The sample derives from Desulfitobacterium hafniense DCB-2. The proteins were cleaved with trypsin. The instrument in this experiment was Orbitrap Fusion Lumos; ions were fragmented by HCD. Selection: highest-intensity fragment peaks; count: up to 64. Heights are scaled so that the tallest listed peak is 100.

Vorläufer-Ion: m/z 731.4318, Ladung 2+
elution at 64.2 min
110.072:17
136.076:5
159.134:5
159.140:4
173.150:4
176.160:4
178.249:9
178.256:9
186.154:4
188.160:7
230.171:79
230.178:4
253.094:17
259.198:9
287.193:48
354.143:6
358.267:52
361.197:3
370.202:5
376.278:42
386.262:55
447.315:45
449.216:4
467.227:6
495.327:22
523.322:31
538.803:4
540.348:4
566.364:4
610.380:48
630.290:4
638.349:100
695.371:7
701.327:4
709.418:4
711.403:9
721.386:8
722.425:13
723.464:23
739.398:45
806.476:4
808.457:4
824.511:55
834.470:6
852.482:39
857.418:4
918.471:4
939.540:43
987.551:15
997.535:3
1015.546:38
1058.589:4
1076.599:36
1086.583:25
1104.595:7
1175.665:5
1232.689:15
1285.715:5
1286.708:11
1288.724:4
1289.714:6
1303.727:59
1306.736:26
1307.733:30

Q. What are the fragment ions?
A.
638.349 b4
230.171 whole tag
824.511 y5
386.262 b2
358.267 a2
287.193 b1
610.380 y3
447.315 y2
739.398 b5
939.540 y6
376.278 y1
852.482 b6
1015.546 b7
1076.599 y7
523.322 b3
1086.583 b8
723.464 y4
495.327 a3
110.072 immonium H
253.094 internal HD
987.551 a7
722.425 prec-H2O^2+
259.198 a1
711.403 a5
721.386 b5-H2O
834.470 b6-H2O
354.143 internal HDT
467.227 internal HDTL
370.202 b5^2+
136.076 immonium Y
1175.665 y8
1058.589 y7-H2O
538.803 y7^2+
361.197 b5-H2O^2+
997.535 b7-H2O

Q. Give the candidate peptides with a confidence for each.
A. (tmt)-GVHDTLYAK(tmt) [secure]

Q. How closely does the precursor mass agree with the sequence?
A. Using the theoretical m/z of 731.4269, one obtains an error of +6.7 ppm.

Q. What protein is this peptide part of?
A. DUF554 domain-containing protein (Dhaf_4952, B8G0K8), residues 125 to 133.

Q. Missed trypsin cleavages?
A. Missed cleavages: none.

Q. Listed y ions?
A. y1, y2, y3, y4, y5, y6, y7 and y8.